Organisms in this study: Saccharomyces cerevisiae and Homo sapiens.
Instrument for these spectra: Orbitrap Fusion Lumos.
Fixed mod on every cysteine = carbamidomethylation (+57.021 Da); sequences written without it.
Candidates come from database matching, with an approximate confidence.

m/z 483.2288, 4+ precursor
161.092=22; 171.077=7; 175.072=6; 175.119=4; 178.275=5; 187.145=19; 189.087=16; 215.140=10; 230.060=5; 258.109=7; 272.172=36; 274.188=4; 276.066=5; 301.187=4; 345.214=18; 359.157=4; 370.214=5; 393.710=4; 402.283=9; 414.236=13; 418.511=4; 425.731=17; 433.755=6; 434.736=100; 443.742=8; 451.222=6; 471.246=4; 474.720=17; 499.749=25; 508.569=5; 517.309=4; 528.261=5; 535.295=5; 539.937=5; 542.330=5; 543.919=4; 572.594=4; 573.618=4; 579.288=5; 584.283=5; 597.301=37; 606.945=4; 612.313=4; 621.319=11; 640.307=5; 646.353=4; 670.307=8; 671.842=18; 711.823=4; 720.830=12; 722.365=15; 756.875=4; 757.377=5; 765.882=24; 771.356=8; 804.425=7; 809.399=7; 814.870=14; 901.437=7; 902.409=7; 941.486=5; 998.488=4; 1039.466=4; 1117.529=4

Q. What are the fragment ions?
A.
187.145 → a(2)
215.140 → b(2)
345.214 → y(3)
414.236 → y(4)-98
471.246 → y(8)-98^2
528.261 → int. DKHF
535.295 → y(9)-98^2
542.330 → y(5)-98
572.594 → y(15)^3
579.288 → b(11)-18^2
584.283 → y(9)^2
621.319 → y(11)-98^2
640.307 → y(5)
670.307 → y(11)^2
671.842 → y(12)-98^2
711.823 → y(12)-18^2
720.830 → y(12)^2
722.365 → y(13)-98^2
765.882 → y(14)-98^2
771.356 → y(13)^2
804.425 → y(7)-98
809.399 → y(15)-98^2
814.870 → y(14)^2
902.409 → y(7)
941.486 → y(8)-98
1039.466 → y(8)

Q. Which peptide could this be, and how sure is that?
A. ITSSTTGDKHFDKS[Phospho]PTK, probability 98%

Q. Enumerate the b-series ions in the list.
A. b2.

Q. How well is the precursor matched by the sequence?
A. The error is -1.0 ppm, given a calculated m/z of 483.2293.